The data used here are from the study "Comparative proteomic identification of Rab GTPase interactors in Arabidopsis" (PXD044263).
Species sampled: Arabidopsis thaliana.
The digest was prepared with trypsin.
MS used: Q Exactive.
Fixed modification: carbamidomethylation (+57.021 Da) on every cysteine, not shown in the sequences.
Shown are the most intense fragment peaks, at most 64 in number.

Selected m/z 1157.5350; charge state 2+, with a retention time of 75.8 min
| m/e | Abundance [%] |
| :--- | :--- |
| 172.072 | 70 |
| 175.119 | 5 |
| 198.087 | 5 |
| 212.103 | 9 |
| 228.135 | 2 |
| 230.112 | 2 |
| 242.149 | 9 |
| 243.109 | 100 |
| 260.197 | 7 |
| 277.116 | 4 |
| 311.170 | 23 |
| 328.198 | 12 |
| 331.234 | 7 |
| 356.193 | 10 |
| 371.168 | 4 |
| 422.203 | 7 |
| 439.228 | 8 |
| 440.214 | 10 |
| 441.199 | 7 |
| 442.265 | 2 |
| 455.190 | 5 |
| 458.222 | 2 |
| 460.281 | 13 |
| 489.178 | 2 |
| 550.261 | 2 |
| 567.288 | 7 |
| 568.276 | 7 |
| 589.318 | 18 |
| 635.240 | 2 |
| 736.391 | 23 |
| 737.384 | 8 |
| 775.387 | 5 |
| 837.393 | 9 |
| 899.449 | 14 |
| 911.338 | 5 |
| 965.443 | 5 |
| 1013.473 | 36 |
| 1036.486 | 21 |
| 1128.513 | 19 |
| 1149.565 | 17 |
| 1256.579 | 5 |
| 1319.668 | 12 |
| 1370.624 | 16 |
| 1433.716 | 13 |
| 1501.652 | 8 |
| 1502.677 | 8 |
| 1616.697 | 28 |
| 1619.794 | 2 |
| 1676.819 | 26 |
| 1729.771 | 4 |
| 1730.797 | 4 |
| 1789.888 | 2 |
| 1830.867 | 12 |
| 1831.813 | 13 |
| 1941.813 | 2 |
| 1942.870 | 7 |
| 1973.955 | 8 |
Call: GNAIQTIDMNQDNYFEEALK (firm)
PTMs: none; Share of listed intensity explained: 61%; Bonds covered: 15 of 19; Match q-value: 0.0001; Neutral mass: 2313.055 Da; Residues whose order the peaks leave open: G1-N2, Q5-T6, D12-N13, L19-K20
Ions assigned: [(172.07, "b2"), (212.10, "int QT-H2O"), (230.11, "int QT"), (242.15, "int IQ"), (243.11, "b3"), (260.20, "y2"), (277.12, "int FE"), (328.20, "a4"), (331.23, "y3"), (356.19, "b4"), (442.27, "y4-H2O"), (458.22, "int QTID"), (460.28, "y4"), (489.18, "int DMNQ"), (567.29, "b6-H2O"), (568.28, "b6-NH3"), (589.32, "y5"), (736.39, "y6"), (899.45, "y7"), (1036.49, "y17++"), (1128.51, "y9"), (1256.58, "y10"), (1370.62, "y11"), (1501.65, "y12"), (1616.70, "y13"), (1729.77, "y14")]